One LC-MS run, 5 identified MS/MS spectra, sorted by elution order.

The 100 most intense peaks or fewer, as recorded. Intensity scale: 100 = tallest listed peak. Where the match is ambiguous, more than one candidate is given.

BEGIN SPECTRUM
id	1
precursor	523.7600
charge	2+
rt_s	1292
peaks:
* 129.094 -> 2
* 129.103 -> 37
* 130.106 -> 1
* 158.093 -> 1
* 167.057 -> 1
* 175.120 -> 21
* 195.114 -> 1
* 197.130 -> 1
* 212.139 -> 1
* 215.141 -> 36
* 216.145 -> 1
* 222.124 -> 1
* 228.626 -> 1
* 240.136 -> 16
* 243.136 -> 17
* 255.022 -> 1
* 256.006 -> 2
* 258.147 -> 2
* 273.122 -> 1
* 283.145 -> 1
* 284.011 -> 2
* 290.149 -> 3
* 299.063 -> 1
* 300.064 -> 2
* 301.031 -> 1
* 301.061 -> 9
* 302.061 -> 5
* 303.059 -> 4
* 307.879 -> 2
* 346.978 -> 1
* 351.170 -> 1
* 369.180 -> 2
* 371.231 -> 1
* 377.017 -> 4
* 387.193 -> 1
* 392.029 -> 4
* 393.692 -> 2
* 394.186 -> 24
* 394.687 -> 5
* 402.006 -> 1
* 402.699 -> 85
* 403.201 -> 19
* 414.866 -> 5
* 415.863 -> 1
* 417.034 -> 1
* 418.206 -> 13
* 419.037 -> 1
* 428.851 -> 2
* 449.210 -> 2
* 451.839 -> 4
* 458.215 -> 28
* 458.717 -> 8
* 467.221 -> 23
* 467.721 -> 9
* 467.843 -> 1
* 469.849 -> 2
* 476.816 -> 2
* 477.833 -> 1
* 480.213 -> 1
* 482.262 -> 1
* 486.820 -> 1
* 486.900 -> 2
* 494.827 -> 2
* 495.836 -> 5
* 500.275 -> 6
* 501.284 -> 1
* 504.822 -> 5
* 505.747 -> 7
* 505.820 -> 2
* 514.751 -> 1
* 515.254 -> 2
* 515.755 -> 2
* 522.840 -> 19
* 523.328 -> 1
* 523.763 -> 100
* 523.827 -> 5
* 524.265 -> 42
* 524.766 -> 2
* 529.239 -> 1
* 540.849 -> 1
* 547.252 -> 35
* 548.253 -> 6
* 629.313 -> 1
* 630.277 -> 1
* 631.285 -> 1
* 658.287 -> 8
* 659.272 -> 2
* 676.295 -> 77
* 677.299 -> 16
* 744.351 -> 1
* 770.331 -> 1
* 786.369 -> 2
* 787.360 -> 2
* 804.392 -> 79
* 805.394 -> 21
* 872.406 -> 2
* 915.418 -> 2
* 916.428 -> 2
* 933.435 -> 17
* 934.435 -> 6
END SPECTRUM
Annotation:
- 175.120: y1
- 290.149: y2
- 418.206: y3
- 547.252: y4
- 676.295: y5
- 804.392: y6
- 402.699: y6^2
- 933.435: y7
- 467.221: y7^2
- 243.136: b2
- 371.231: b3
- 500.275: b4
- 629.313: b5
- 872.406: b7
- 158.093: y1-17
- 273.122: y2-17
- 529.239: y4-18
- 658.287: y5-18
- 659.272: y5-17
- 787.360: y6-17
- 393.692: y6-18^2
- 394.186: y6-17^2
- 915.418: y7-18
- 458.215: y7-18^2
- 482.262: b4-18
- 215.141: a2
- 515.254: prec-17^2
- 523.763: prec^2
- 240.136: int. EK-18
- 258.147: int. EK
- 369.180: int. EKE-18
- 387.193: int. EKE
- 216.145: a2 M+1
- 394.687: y6-17^2 M+1
- 403.201: y6^2 M+1
- 458.717: y7-18^2 M+1
- 467.721: y7^2 M+1
- 515.755: prec-17^2 M+1
- 524.265: prec^2 M+1
- 524.766: prec^2 M+2
- 548.253: y4 M+1
- 677.299: y5 M+1
- 805.394: y6 M+1
- 916.428: y7-18 M+1
- 934.435: y7 M+1
Top hit: LEKEEQDR (good)
PTMs: none; Intensity explained: 82%; Species: Homo sapiens

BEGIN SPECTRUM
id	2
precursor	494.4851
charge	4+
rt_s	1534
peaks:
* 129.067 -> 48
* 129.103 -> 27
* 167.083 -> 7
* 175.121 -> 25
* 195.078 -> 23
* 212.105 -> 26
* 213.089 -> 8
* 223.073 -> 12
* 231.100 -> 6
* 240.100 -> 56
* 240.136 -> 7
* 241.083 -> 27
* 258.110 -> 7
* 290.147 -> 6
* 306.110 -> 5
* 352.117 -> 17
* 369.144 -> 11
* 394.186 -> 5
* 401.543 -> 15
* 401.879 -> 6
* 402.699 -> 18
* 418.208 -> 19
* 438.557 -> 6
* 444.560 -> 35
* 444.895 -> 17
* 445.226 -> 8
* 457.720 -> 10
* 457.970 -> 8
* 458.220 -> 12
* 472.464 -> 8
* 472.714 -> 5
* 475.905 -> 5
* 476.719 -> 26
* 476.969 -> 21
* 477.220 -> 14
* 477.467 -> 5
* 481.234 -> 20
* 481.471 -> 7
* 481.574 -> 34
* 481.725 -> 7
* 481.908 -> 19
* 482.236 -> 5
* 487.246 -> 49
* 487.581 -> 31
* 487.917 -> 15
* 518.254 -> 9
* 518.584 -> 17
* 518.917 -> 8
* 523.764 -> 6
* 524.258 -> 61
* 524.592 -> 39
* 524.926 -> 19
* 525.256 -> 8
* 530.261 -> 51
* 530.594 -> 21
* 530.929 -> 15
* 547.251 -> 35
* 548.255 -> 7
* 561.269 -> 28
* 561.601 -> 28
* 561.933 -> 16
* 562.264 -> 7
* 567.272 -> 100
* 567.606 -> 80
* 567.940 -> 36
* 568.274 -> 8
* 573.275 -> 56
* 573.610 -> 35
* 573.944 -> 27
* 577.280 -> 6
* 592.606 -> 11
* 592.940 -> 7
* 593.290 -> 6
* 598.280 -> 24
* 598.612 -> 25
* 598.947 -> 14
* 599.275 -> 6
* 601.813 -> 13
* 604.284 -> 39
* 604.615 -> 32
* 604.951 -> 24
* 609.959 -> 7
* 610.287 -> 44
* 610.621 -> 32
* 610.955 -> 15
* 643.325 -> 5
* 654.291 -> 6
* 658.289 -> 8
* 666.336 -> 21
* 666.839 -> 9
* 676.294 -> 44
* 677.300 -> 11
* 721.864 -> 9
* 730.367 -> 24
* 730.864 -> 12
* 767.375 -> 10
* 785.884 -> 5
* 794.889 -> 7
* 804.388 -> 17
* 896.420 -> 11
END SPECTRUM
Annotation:
- 175.121: y1
- 290.147: y2
- 418.208: y3
- 547.251: y4
- 676.294: y5
- 804.388: y6
- 402.699: y6^2
- 523.764: y8^2
- 601.813: y9^2
- 401.543: y9^3
- 666.336: y10^2
- 444.560: y10^3
- 730.367: y11^2
- 487.246: y11^3
- 794.889: y12^2
- 530.261: y12^3
- 573.275: y13^3
- 258.110: b2
- 658.289: y5-18
- 394.186: y6-17^2
- 458.220: y7-18^2
- 785.884: y12-18^2
- 240.100: b2-18
- 241.083: b2-17
- 369.144: b3-18
- 401.879: y9^3 M+1
- 444.895: y10^3 M+1
- 445.226: y10^3 M+2
- 487.581: y11^3 M+1
- 487.917: y11^3 M+2
- 530.594: y12^3 M+1
- 530.929: y12^3 M+2
- 548.255: y4 M+1
- 573.610: y13^3 M+1
- 573.944: y13^3 M+2
- 666.839: y10^2 M+1
- 677.300: y5 M+1
- 730.864: y11^2 M+1
Top hit: EQEEQERLEKEEQDR (firm)
PTMs: none; Intensity explained: 40%; Species: Homo sapiens

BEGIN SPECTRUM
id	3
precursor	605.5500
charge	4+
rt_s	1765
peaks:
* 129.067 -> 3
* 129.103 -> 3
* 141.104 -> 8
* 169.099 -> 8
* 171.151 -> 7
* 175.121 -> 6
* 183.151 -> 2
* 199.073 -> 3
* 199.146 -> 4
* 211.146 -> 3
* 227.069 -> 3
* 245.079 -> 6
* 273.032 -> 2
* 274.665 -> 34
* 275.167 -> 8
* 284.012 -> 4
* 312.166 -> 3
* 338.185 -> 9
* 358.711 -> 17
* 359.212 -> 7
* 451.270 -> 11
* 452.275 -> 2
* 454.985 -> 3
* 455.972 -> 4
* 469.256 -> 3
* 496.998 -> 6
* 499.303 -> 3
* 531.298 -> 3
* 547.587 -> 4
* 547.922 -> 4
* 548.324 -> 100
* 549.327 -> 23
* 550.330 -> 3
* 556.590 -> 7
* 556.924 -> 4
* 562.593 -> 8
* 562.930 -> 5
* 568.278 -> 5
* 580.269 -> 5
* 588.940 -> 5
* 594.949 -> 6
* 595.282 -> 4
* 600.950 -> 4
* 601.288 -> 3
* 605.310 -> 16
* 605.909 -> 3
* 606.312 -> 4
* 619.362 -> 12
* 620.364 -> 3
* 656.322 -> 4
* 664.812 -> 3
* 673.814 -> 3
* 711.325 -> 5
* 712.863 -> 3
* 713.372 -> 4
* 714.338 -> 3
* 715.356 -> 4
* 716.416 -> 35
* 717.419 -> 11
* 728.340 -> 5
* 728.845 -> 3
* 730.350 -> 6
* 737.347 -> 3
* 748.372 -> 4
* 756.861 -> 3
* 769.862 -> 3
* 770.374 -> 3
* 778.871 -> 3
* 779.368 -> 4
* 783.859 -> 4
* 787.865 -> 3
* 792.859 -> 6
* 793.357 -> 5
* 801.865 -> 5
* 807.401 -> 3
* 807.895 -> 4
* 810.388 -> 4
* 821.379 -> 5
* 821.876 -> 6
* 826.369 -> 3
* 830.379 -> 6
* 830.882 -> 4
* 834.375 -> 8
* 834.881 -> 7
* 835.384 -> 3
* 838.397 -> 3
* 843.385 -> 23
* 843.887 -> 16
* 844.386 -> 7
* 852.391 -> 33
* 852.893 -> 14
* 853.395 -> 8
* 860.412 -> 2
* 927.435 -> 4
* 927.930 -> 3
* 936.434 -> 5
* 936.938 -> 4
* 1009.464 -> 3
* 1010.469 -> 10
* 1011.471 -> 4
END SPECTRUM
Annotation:
- 175.121: y1
- 338.185: y2
- 451.270: y3
- 548.324: y4
- 274.665: y4^2
- 619.362: y5
- 716.416: y6
- 358.711: y6^2
- 245.079: b2
- 737.347: b12^2
- 801.865: b13^2
- 852.391: b14^2
- 600.950: b15^3
- 936.434: b16^2
- 531.298: y4-17
- 715.356: y12-18^2
- 227.069: b2-18
- 826.369: b7-18
- 728.340: b12-18^2
- 792.859: b13-18^2
- 843.385: b14-18^2
- 927.435: b16-18^2
- 141.104: int. PA-28
- 169.099: int. PA
- 183.151: int. PI-28
- 211.146: int. PI
- 275.167: y4^2 M+1
- 359.212: y6^2 M+1
- 452.275: y3 M+1
- 549.327: y4 M+1
- 550.330: y4 M+2
- 601.288: b15^3 M+1
- 620.364: y5 M+1
- 717.419: y6 M+1
- 728.845: b12-18^2 M+1
- 793.357: b13-18^2 M+1
- 843.887: b14-18^2 M+1
- 844.386: b14-18^2 M+2
- 852.893: b14^2 M+1
- 853.395: b14^2 M+2
- 927.930: b16-18^2 M+1
- 936.938: b16^2 M+1
Top hit: EDLNDKEKKDEEETPAPIYR (good)
PTMs: none; Intensity explained: 65%; Species: Homo sapiens

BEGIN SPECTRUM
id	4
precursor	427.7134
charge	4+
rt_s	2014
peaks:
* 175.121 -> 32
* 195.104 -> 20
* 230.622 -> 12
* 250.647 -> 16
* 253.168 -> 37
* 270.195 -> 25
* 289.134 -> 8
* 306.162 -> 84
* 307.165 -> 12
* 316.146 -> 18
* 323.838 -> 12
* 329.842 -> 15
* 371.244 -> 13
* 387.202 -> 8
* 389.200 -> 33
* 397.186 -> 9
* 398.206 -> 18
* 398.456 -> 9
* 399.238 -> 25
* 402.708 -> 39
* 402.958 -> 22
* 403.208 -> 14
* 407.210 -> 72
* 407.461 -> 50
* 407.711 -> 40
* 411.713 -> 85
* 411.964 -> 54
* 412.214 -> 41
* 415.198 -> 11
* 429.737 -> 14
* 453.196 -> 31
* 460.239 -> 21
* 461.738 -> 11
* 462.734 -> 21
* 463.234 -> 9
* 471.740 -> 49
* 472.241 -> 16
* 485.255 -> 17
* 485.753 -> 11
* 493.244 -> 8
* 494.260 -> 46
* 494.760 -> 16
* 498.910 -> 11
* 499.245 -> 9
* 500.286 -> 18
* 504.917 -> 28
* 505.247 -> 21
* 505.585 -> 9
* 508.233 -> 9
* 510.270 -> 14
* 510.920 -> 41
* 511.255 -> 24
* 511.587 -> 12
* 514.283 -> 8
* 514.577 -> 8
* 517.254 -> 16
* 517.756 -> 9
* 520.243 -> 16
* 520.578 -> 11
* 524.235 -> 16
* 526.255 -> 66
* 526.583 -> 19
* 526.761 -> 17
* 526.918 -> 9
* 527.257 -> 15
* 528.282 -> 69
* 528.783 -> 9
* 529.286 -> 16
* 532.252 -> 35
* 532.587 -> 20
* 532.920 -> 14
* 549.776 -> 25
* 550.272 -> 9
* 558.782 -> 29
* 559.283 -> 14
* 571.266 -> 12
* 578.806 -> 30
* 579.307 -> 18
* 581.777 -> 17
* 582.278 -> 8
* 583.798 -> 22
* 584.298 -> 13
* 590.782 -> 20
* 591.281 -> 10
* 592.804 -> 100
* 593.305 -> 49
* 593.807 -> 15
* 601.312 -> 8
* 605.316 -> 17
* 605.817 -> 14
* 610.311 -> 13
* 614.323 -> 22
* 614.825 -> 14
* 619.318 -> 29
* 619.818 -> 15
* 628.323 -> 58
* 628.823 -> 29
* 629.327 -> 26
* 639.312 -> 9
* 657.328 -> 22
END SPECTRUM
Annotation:
- 175.121: y1
- 306.162: y2
- 453.196: y3
- 524.235: y4
- 461.738: y7^2
- 526.255: y8^2
- 590.782: y9^2
- 532.252: y12^3
- 270.195: b2
- 399.238: b3
- 528.282: b4
- 657.328: b5
- 471.740: b7^2
- 592.804: b9^2
- 628.323: b10^2
- 289.134: y2-17
- 389.200: y3-64
- 460.239: y4-64
- 429.737: y7-64^2
- 494.260: y8-64^2
- 517.254: y8-18^2
- 558.782: y9-64^2
- 581.777: y9-18^2
- 253.168: b2-17
- 510.270: b4-18
- 639.312: b5-18
- 462.734: b7-18^2
- 583.798: b9-18^2
- 619.318: b10-18^2
- 371.244: a3
- 500.286: a4
- 629.327: a5
- 411.713: prec-64^4
- 397.186: int. REE-18
- 415.198: int. REE
- 307.165: y2 M+1
- 411.964: prec-64^4 M+1
- 412.214: prec-64^4 M+2
- 463.234: b7-18^2 M+1
- 472.241: b7^2 M+1
- 494.760: y8-64^2 M+1
- 517.756: y8-18^2 M+1
- 526.761: y8^2 M+1
- 529.286: b4 M+1
- 532.587: y12^3 M+1
- 532.920: y12^3 M+2
- 559.283: y9-64^2 M+1
- 582.278: y9-18^2 M+1
- 584.298: b9-18^2 M+1
- 591.281: y9^2 M+1
- 593.305: b9^2 M+1
- 593.807: b9^2 M+2
- 619.818: b10-18^2 M+1
- 628.823: b10^2 M+1
Top hit: LREEEERLEAM(+15.99)MR (good); or LREEEERLEAMM(+15.99)R (speculative)
Localization is not certain.
PTMs: oxidation on M11; Intensity explained: 64%; Species: Homo sapiens

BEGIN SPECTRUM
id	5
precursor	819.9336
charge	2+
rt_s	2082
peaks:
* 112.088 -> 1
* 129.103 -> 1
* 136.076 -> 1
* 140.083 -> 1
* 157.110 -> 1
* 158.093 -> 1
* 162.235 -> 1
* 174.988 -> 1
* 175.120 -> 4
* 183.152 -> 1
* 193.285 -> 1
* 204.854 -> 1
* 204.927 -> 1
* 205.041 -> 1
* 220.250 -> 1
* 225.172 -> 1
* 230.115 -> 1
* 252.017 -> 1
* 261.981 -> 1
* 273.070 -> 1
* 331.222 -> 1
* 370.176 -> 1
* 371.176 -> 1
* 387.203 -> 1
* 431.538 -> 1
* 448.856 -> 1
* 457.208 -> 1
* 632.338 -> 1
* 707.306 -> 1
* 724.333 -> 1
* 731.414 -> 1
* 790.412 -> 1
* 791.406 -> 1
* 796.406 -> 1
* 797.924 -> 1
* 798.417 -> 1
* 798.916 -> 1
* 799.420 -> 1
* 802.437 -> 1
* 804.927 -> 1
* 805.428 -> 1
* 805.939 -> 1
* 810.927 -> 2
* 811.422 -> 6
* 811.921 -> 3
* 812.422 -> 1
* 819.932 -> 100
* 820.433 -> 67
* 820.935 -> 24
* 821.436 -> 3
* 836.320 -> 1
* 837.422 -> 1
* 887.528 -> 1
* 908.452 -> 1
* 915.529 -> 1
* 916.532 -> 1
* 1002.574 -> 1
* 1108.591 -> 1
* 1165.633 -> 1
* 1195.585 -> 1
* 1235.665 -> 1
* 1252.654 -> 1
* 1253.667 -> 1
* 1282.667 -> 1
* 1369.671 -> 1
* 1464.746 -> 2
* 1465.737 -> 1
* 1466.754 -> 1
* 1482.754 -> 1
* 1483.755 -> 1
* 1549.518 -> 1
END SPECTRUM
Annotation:
- 175.120: y1
- 387.203: y3
- 724.333: y6
- 837.422: y7
- 908.452: y8
- 1108.591: y10
- 1195.585: y11
- 1369.671: y13
- 1482.754: y14
- 632.338: b6
- 731.414: b7
- 802.437: b8
- 915.529: b9
- 1002.574: b10
- 1165.633: b11
- 1252.654: b12
- 1464.746: b14
- 157.110: y1-18
- 158.093: y1-17
- 370.176: y3-17
- 457.208: y4-17
- 707.306: y6-17
- 810.927: prec-18^2
- 811.422: prec-17^2
- 819.932: prec^2
- 112.088: immonium R-17
- 136.076: immonium Y
- 371.176: y3-17 M+1
- 811.921: prec-17^2 M+1
- 812.422: prec-17^2 M+2
- 820.433: prec^2 M+1
- 820.935: prec^2 M+2
- 821.436: prec^2 M+3
- 916.532: b9 M+1
- 1253.667: b12 M+1
- 1465.737: b14 M+1
- 1483.755: y14 M+1
Top hit: RLSSSTVAISYSPDR (firm)
PTMs: none; Intensity explained: 96%; Species: Homo sapiens

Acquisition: Organism of origin: Homo sapiens. Proteins were cut into peptides with trypsin. Fragmentation used: HCD.